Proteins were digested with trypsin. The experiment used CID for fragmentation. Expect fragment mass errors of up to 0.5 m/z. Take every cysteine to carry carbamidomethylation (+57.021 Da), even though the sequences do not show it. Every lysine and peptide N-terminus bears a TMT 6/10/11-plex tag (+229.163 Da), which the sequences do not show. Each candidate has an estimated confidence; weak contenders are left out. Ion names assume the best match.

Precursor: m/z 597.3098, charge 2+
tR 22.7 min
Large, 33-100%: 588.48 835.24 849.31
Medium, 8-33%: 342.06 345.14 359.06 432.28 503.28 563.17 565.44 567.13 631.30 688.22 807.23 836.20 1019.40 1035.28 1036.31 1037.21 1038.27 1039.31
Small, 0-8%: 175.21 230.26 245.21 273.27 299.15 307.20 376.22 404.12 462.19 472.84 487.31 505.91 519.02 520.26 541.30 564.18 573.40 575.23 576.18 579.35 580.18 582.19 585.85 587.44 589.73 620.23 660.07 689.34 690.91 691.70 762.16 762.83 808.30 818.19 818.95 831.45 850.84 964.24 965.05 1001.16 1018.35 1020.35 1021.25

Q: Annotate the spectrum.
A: 359.06 = y3 +PSR | 563.17 = y5 +GF | 849.31 = y8 +SAQ | 345.14 = b1 +D | 432.28 = b2 +S | 503.28 = b3 +A | 631.30 = b4 +Q | 688.22 = b5 +G | 835.24 = b6 +F | 1019.40 = b8 +PS | 342.06 = y3-NH3 | 404.12 = a2 | 588.48 = parent-H2O^2 | 564.18 = y5 13C | 689.34 = b5 13C | 836.20 = b6 13C | 1020.35 = b8 13C

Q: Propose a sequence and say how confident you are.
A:
* DSAQGFPSR (prob. 99%)

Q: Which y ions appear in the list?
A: y3, y5 and y8.

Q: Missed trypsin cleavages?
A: No.

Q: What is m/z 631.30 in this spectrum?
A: m/z 631.30 = b4; the first 4 residues (DSAQ), charge 1+.

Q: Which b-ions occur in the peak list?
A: b1, b2, b3, b4, b5, b6 and b8.